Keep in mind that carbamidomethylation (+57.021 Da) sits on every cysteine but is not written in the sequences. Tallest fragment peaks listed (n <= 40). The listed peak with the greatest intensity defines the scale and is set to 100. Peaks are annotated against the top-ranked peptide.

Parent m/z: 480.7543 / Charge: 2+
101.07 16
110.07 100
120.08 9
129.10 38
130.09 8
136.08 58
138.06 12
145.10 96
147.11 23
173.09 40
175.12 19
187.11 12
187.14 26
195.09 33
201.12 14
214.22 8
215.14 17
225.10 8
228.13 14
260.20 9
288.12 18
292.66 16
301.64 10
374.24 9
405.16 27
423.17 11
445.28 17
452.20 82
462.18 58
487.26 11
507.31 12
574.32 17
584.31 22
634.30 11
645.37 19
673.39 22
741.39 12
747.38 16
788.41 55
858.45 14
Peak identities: 147.11 -> y1 +K; 260.20 -> y2 +L; 374.24 -> y3 +N; 445.28 -> y4 +A; 574.32 -> y5 +E; 673.39 -> y6 +V; 788.41 -> y7 +D; 173.09 -> b2 +TA; 288.12 -> b3 +D; 129.10 -> y1-H2O; 130.09 -> y1-NH3; 145.10 -> a2
Candidates:
* TADVEANLK (0.99)
PTMs: none; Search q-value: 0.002; Termini: one end was not made by the enzyme

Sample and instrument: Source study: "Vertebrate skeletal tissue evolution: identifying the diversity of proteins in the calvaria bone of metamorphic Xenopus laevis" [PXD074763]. Derived from Xenopus laevis. Experimental condition: material: calvaria bone (frontoparietal); time: stage NF60 (metamorphic tadpole). Proteolysis was carried out with trypsin. Analysis was carried out on Q Exactive HF-X. Peaks come from MaxQuant's processed lists, in which most multiply charged fragments are given as 1+.